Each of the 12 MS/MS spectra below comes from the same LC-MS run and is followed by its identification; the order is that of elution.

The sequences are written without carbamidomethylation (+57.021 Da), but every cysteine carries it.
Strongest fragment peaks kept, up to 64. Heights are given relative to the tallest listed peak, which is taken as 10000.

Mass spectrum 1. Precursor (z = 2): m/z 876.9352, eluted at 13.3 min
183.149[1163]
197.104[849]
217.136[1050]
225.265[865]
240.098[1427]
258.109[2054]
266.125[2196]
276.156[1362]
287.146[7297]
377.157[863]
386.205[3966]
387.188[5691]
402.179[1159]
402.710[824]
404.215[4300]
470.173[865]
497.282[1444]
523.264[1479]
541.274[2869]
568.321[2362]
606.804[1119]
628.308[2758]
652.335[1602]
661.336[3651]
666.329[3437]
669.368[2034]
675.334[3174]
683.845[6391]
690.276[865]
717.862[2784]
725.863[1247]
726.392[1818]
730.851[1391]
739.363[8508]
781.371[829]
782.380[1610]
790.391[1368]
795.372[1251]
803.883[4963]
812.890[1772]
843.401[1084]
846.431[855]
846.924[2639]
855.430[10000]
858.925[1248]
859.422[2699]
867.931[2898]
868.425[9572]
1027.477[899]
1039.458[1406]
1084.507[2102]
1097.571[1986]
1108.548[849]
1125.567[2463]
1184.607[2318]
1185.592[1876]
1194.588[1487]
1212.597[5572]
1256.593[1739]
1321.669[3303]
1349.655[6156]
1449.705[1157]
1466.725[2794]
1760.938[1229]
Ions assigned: 276.156 [y2], 404.215 [y3], 541.274 [y4], 628.308 [y5], 843.401 [y7], 1027.477 [y9], 1084.507 [y10], 1256.593 [y12], 1466.725 [y14], 287.146 [b2], 497.282 [b4], 568.321 [b5], 669.368 [b6], 726.392 [b7], 1125.567 [b11], 1212.597 [b12], 606.804 [b12^2+], 1349.655 [b13], 675.334 [b13^2+], 739.363 [b14^2+], 803.883 [b15^2+], 386.205 [y3-H2O], 387.188 [y3-NH3], 523.264 [y4-H2O], 1449.705 [y14-NH3], 652.335 [b6-NH3], 1108.548 [b11-NH3], 1194.588 [b12-H2O], 666.329 [b13-H2O^2+], 730.851 [b14-NH3^2+], 795.372 [b15-NH3^2+], 1097.571 [a11], 1184.607 [a12], 1321.669 [a13], 867.931 [precursor-H2O^2+], 868.425 [precursor-NH3^2+], 240.098 [internal QE-H2O], 258.109 [internal QE], 266.125 [internal HQ]
Candidates, best first:
1. (+43.01)-SRPLATGPSSQSHQEK (99%)

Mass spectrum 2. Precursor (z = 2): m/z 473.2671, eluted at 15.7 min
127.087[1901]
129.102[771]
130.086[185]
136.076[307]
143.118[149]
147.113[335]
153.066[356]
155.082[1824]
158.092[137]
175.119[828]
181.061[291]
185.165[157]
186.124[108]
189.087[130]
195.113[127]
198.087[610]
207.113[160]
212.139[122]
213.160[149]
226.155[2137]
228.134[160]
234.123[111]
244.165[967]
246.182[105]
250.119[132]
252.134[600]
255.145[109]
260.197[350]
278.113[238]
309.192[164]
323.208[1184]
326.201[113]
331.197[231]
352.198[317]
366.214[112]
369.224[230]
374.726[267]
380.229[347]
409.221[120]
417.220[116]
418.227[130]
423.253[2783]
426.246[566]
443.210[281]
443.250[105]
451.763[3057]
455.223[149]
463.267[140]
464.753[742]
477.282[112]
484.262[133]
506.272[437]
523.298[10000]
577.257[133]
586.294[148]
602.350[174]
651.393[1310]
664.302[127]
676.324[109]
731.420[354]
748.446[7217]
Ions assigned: 175.119 [y1], 369.224 [y3], 426.246 [y4], 523.298 [y5], 651.393 [y6], 326.201 [y6^2+], 748.446 [y7], 374.726 [y7^2+], 423.253 [y8^2+], 198.087 [b2], 158.092 [y1-NH3], 255.145 [y2-NH3], 352.198 [y3-NH3], 409.221 [y4-NH3], 506.272 [y5-NH3], 731.420 [y7-NH3], 366.214 [y7-NH3^2+], 252.134 [b5-NH3^2+], 464.753 [precursor-NH3^2+], 127.087 [internal PG-CO], 155.082 [internal PG], 195.113 [internal PP], 226.155 [internal PK], 323.208 [internal PPK], 380.229 [internal PKPG], 477.282 [internal PPKPG]
Candidates, best first:
1. (+43.01)-GPPKPGPPR (99%)

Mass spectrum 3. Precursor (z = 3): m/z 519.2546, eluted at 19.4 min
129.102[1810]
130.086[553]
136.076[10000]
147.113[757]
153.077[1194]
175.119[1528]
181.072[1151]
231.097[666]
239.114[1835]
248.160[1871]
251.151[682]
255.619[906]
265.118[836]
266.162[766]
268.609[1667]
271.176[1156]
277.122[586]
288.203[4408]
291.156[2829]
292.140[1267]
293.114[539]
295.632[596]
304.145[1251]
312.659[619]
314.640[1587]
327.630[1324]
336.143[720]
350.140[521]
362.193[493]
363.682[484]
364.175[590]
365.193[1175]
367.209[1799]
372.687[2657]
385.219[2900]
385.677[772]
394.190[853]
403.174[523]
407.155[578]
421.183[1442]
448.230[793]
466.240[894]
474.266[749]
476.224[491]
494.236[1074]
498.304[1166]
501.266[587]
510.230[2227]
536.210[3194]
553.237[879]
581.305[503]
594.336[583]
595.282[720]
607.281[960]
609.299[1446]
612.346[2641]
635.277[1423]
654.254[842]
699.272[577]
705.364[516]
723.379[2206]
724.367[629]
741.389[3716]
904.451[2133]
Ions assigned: 147.113 [y1], 248.160 [y2], 385.219 [y3], 498.304 [y4], 612.346 [y5], 741.389 [y6], 904.451 [y7], 181.072 [b1], 553.237 [b4], 277.122 [b4^2+], 129.102 [y1-H2O], 130.086 [y1-NH3], 367.209 [y3-H2O], 594.336 [y5-H2O], 723.379 [y6-H2O], 724.367 [y6-NH3], 362.193 [y6-H2O^2+], 291.156 [b2-H2O], 292.140 [b2-NH3], 421.183 [b3-NH3], 536.210 [b4-NH3], 268.609 [b4-NH3^2+], 635.277 [b5-NH3], 153.077 [a1], 239.114 [internal HT], 251.151 [internal LH], 265.118 [internal YE-CO], 293.114 [internal YE], 365.193 [internal NLH], 407.155 [internal YEN], 466.240 [internal NLHT], 494.236 [internal ENLH], 136.076 [imm Y]
Candidates, best first:
1. (+43.01)-HKEDVYENLHTK (99%)

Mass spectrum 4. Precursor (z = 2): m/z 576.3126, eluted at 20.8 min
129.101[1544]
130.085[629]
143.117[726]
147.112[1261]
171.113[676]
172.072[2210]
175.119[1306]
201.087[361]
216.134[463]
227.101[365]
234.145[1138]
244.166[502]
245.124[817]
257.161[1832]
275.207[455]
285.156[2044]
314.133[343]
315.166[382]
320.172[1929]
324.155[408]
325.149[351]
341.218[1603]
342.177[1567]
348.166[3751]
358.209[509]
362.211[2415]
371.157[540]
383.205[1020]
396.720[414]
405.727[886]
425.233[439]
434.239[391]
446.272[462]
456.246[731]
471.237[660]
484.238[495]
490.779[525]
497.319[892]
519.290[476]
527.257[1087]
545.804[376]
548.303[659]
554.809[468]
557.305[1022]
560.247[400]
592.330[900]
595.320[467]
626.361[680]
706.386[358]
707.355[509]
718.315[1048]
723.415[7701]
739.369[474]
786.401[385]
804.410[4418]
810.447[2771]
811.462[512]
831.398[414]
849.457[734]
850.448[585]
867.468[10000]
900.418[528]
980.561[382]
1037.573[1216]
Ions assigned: 147.112 [y1], 244.166 [y2], 341.218 [y3], 497.319 [y4], 626.361 [y5], 723.415 [y6], 362.211 [y6^2+], 810.447 [y7], 405.727 [y7^2+], 867.468 [y8], 434.239 [y8^2+], 490.779 [y9^2+], 1037.573 [y10], 519.290 [y10^2+], 172.072 [b2], 285.156 [b3], 342.177 [b4], 129.101 [y1-H2O], 130.085 [y1-NH3], 706.386 [y6-NH3], 396.720 [y7-H2O^2+], 849.457 [y8-H2O], 850.448 [y8-NH3], 425.233 [y8-H2O^2+], 257.161 [a3], 143.117 [internal GL-CO], 171.113 [internal GL], 227.101 [internal PE], 314.133 [internal SPE], 315.166 [internal GLGS], 371.157 [internal GSPE], 383.205 [internal PER]
Candidates, best first:
1. (+43.01)-AGLGSPERPPK (99%)

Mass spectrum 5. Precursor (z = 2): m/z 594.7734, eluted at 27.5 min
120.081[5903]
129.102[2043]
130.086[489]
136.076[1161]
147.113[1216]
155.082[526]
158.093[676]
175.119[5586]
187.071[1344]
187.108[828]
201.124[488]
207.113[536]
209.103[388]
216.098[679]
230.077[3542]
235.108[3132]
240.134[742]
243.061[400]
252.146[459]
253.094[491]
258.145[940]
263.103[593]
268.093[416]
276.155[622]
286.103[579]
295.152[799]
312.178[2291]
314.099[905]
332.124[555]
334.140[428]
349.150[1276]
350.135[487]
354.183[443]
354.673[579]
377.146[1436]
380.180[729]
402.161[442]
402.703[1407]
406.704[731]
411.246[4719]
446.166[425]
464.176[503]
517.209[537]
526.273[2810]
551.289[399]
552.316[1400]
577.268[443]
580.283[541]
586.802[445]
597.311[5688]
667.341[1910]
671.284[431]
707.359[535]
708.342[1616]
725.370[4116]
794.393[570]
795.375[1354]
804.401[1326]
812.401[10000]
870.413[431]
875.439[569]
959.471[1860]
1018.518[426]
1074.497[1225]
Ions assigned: 175.119 [y1], 312.178 [y2], 411.246 [y3], 526.273 [y4], 597.311 [y5], 725.370 [y6], 812.401 [y7], 406.704 [y7^2+], 959.471 [y8], 1074.497 [y9], 230.077 [b2], 377.146 [b3], 464.176 [b4], 158.093 [y1-NH3], 295.152 [y2-NH3], 580.283 [y5-NH3], 707.359 [y6-H2O], 708.342 [y6-NH3], 354.183 [y6-H2O^2+], 354.673 [y6-NH3^2+], 794.393 [y7-H2O], 795.375 [y7-NH3], 446.166 [b4-H2O], 349.150 [a3], 187.071 [internal AD], 207.113 [internal FS-CO], 216.098 [internal SQ], 235.108 [internal FS], 263.103 [internal DF], 332.124 [internal DFS-H2O], 350.135 [internal DFS], 402.161 [internal SQAD], 120.081 [imm F]
Candidates, best first:
1. (+43.01)-ADFSQADVHR (99%)

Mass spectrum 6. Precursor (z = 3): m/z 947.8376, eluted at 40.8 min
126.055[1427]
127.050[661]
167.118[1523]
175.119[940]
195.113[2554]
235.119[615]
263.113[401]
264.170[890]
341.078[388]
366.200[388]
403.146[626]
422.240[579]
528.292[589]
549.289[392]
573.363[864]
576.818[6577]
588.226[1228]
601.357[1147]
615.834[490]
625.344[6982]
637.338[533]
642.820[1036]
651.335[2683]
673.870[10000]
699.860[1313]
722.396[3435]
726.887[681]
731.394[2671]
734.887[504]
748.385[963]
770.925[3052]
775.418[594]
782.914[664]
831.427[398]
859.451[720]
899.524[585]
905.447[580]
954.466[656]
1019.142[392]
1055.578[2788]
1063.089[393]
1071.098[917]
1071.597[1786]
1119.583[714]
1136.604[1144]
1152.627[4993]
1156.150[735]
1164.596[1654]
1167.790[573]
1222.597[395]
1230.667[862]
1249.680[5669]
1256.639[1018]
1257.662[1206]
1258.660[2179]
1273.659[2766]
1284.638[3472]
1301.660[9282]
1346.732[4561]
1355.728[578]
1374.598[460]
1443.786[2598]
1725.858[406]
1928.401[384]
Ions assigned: 175.119 [y1], 731.394 [y6], 366.200 [y6^2+], 859.451 [y7], 1055.578 [y9], 528.292 [y9^2+], 1152.627 [y10], 576.818 [y10^2+], 1249.680 [y11], 625.344 [y11^2+], 1346.732 [y12], 673.870 [y12^2+], 1443.786 [y13], 722.396 [y13^2+], 770.925 [y14^2+], 1071.098 [y19^2+], 1156.150 [y21^2+], 403.146 [b3], 588.226 [b5], 954.466 [b8], 1164.596 [b10], 1301.660 [b11], 651.335 [b11^2+], 699.860 [b12^2+], 748.385 [b13^2+], 1284.638 [b11-NH3], 642.820 [b11-NH3^2+], 1136.604 [a10], 1273.659 [a11], 167.118 [internal PP-CO], 195.113 [internal PP], 235.119 [internal HP], 422.240 [internal PPVQ], 601.357 [internal PRPLH], 1071.597 [y19^2+ 13C]
Candidates, best first:
1. (+43.01)-TEEQGIPRPLHPPPPPPVQPPQHPR (99%)

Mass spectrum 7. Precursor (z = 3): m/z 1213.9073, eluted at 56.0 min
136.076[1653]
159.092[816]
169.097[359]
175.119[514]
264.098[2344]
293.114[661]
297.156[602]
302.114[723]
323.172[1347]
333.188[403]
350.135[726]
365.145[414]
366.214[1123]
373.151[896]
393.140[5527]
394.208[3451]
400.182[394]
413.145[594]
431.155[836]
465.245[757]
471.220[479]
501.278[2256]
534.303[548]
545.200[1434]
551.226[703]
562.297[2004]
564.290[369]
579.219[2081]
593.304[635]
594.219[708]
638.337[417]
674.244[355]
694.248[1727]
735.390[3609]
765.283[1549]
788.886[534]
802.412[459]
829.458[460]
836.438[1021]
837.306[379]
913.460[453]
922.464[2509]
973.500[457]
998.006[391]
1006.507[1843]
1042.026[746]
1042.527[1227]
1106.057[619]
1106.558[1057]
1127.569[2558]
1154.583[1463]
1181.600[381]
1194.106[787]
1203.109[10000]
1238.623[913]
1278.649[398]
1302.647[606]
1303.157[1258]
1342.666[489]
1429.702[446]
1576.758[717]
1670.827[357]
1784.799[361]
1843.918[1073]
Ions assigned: 175.119 [y1], 333.188 [y3], 501.278 [y5], 638.337 [y6], 735.390 [y7], 836.438 [y8], 973.500 [y9], 1127.569 [y11], 564.290 [y11^2+], 1342.666 [y13], 1429.702 [y14], 1576.758 [y15], 788.886 [y15^2+], 1843.918 [y18], 922.464 [y18^2+], 1006.507 [y20^2+], 1042.026 [y21^2+], 1106.057 [y23^2+], 1154.583 [y24^2+], 1203.109 [y25^2+], 1238.623 [y26^2+], 1302.647 [y28^2+], 264.098 [b2], 393.140 [b3], 579.219 [b4], 694.248 [b5], 765.283 [b6], 913.460 [y18-H2O^2+], 1194.106 [y25-H2O^2+], 365.145 [a3], 551.226 [a4], 169.097 [internal AP], 293.114 [internal YE], 297.156 [internal GAAP], 302.114 [internal WD], 323.172 [internal APPG], 373.151 [internal WDA], 394.208 [internal PPGAA], 400.182 [internal SSQP], 413.145 [internal EWD-H2O], 431.155 [internal EWD], 465.245 [internal PGAAPA], 594.219 [internal YEWD], 136.076 [imm Y], 159.092 [imm W], 1042.527 [y21^2+ 13C], 1106.558 [y23^2+ 13C], 1303.157 [y28^2+ 13C]
Candidates, best first:
1. (+43.01)-GYEWDAGDVGAAPPGAAPAPGIFSSQPGHTPHPAASR (99%)

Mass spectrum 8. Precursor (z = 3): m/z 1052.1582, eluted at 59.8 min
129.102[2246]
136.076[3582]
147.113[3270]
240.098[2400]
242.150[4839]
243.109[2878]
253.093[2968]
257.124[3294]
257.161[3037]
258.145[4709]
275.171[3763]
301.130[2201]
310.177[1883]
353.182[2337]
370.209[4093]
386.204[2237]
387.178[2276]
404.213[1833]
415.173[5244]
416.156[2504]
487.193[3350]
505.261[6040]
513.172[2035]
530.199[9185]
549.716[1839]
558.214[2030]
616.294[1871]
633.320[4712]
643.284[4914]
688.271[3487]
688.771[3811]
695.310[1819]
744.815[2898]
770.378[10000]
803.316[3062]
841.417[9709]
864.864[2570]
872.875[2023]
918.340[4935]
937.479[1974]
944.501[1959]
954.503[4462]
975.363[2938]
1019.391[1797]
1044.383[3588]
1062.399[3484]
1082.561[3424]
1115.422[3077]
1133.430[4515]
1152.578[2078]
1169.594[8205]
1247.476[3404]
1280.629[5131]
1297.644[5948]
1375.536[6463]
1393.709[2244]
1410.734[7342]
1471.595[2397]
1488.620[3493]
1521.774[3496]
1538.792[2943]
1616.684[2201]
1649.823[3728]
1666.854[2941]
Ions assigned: 147.113 [y1], 275.171 [y2], 404.213 [y3], 505.261 [y4], 633.320 [y5], 770.378 [y6], 841.417 [y7], 954.503 [y8], 1082.561 [y9], 1169.594 [y10], 1297.644 [y11], 1410.734 [y12], 1538.792 [y13], 1666.854 [y14], 415.173 [b3], 530.199 [b4], 643.284 [b5], 803.316 [b6], 918.340 [b7], 975.363 [b8], 1062.399 [b9], 1133.430 [b10], 1247.476 [b11], 1375.536 [b12], 688.271 [b12^2+], 1488.620 [b13], 744.815 [b13^2+], 1616.684 [b14], 872.875 [b15^2+], 129.102 [y1-H2O], 257.161 [y2-H2O], 258.145 [y2-NH3], 386.204 [y3-H2O], 616.294 [y5-NH3], 937.479 [y8-NH3], 1280.629 [y11-NH3], 1393.709 [y12-NH3], 1521.774 [y13-NH3], 1649.823 [y14-NH3], 1044.383 [b9-H2O], 1115.422 [b10-H2O], 558.214 [b10-H2O^2+], 1471.595 [b13-NH3], 387.178 [a3], 242.150 [internal QL], 243.109 [internal NQ], 253.093 [internal HD], 257.124 [internal QQ], 301.130 [internal YH], 370.209 [internal QLQ], 416.156 [internal YHD], 136.076 [imm Y], 688.771 [b12^2+ 13C]
Candidates, best first:
1. (+43.01)-AYHDLCDGSANQLQQLQSQLAHQTEQK (99%)

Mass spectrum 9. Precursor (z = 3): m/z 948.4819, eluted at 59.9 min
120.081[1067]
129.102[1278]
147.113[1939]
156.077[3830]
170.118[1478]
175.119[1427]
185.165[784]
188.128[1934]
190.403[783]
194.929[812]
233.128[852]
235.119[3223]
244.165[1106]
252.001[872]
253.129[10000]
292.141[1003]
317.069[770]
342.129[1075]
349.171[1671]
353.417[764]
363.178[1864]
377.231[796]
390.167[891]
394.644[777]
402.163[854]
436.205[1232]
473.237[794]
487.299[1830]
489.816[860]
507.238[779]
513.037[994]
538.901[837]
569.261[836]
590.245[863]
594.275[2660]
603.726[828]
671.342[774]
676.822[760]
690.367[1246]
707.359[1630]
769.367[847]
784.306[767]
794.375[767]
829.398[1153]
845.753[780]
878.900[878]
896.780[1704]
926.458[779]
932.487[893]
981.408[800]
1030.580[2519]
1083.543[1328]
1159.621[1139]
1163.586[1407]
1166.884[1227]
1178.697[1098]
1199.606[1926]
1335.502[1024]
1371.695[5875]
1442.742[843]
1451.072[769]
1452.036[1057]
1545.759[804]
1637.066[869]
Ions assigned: 147.113 [y1], 349.171 [y3], 436.205 [y4], 507.238 [y5], 594.275 [y6], 707.359 [y7], 1030.580 [y10], 1159.621 [y11], 1371.695 [y13], 1163.586 [y22^2+], 896.780 [y26^3+], 129.102 [y1-H2O], 292.141 [internal PGH], 342.129 [internal PDE], 363.178 [internal PGHA], 120.081 [imm F]
Candidates, best first:
1. (+42.01)-LPGHAGSINEVAFHPDEPIIISASSDK (90%)

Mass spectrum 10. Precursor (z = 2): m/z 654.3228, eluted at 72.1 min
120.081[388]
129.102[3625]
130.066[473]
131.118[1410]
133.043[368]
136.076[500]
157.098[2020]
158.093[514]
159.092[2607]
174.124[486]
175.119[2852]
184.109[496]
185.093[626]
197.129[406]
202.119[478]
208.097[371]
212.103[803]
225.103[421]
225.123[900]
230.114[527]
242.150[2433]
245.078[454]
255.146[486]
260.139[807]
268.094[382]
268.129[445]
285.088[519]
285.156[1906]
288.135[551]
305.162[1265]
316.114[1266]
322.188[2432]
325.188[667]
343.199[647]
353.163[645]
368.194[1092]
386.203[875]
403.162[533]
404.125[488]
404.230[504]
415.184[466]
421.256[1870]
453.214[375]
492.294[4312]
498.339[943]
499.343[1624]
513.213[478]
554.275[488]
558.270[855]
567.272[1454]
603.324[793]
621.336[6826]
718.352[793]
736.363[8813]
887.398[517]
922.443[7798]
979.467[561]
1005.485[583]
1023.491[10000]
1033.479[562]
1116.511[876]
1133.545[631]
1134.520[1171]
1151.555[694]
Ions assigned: 175.119 [y1], 322.188 [y2], 421.256 [y3], 492.294 [y4], 621.336 [y5], 736.363 [y6], 922.443 [y7], 1023.491 [y8], 1151.555 [y9], 157.098 [b1], 285.156 [b2], 386.203 [b3], 887.398 [b7], 158.093 [y1-NH3], 305.162 [y2-NH3], 404.230 [y3-NH3], 603.324 [y5-H2O], 718.352 [y6-H2O], 453.214 [y7-NH3^2+], 1005.485 [y8-H2O], 1134.520 [y9-NH3], 567.272 [y9-H2O^2+], 268.129 [b2-NH3], 368.194 [b3-H2O], 554.275 [b4-H2O], 1116.511 [b9-NH3], 129.102 [a1], 202.119 [internal QT-CO], 212.103 [internal QT-H2O], 230.114 [internal QT], 245.078 [internal DE], 260.139 [internal TW-CO], 288.135 [internal TW], 316.114 [internal DEA], 403.162 [internal TWD], 415.184 [internal DEAV], 120.081 [imm F], 159.092 [imm W]
Candidates, best first:
1. (+43.01)-LQTWDEAVFR (99%)

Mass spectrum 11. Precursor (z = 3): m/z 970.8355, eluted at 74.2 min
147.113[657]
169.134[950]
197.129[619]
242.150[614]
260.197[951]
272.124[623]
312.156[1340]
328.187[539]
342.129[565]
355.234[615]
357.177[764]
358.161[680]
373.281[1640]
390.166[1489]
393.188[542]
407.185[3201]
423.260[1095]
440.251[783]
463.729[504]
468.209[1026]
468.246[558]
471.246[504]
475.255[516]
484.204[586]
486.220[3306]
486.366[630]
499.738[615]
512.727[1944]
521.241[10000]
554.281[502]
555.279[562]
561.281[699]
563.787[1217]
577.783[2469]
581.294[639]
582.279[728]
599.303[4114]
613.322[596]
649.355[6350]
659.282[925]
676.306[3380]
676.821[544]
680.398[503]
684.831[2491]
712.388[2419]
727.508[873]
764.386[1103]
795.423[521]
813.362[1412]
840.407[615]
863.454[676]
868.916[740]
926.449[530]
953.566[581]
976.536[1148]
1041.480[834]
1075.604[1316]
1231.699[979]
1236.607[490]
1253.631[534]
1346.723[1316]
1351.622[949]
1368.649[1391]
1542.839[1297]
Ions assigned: 147.113 [y1], 260.197 [y2], 423.260 [y3], 649.355 [y5], 764.386 [y6], 863.454 [y7], 976.536 [y8], 1075.604 [y9], 1231.699 [y11], 1346.723 [y12], 1542.839 [y14], 561.281 [b4], 676.306 [b5], 813.362 [b6], 407.185 [b6^2+], 926.449 [b7], 463.729 [b7^2+], 1041.480 [b8], 521.241 [b8^2+], 577.783 [b9^2+], 1253.631 [b10], 1368.649 [b11], 684.831 [b11^2+], 840.407 [b14^2+], 868.916 [b15^2+], 659.282 [b5-NH3], 512.727 [b8-NH3^2+], 1236.607 [b10-NH3], 1351.622 [b11-NH3], 169.134 [internal PV-CO], 197.129 [internal PV], 272.124 [internal VDG], 312.156 [internal VDP], 328.187 [internal DLV], 342.129 [internal DPE], 390.166 [internal PEY], 468.246 [internal PVDGV]
Candidates, best first:
1. (+43.01)-RDFVDHIDLVDPVDGVVLVDPEYLK (99%)

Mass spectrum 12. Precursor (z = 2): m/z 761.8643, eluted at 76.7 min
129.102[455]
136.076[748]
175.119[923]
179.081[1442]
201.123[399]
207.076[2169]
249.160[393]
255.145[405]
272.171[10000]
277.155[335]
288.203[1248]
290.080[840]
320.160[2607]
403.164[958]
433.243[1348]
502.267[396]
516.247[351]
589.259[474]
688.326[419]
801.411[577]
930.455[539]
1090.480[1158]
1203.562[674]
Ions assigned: 175.119 [y1], 272.171 [y2], 589.259 [y5], 688.326 [y6], 801.411 [y7], 930.455 [y8], 1090.480 [y9], 1203.562 [y10], 207.076 [b1], 320.160 [b2], 433.243 [b3], 255.145 [y2-NH3], 179.081 [a1], 290.080 [internal CE], 403.164 [internal LCE], 516.247 [internal LLCE], 136.076 [imm Y]
Candidates, best first:
1. (+43.01)-YLLCELVSDDPR (99%)

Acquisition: The analysed material came from Homo sapiens. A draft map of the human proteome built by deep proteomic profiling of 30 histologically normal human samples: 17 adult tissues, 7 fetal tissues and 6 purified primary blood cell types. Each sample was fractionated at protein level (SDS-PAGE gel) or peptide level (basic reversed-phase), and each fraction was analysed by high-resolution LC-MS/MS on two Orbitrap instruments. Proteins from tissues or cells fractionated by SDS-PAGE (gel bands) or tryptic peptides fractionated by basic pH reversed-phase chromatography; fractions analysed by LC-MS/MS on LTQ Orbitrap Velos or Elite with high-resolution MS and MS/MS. Conditions of this sample: clinical group: histologically normal; time: adult; material: CD4+ T cells; extract: basic reversed-phase peptide fractionation; method: basic reversed-phase fractionation, LTQ Orbitrap Elite; fraction: 10. Enzyme used for proteolysis: trypsin. Note that fragmentation was by HCD.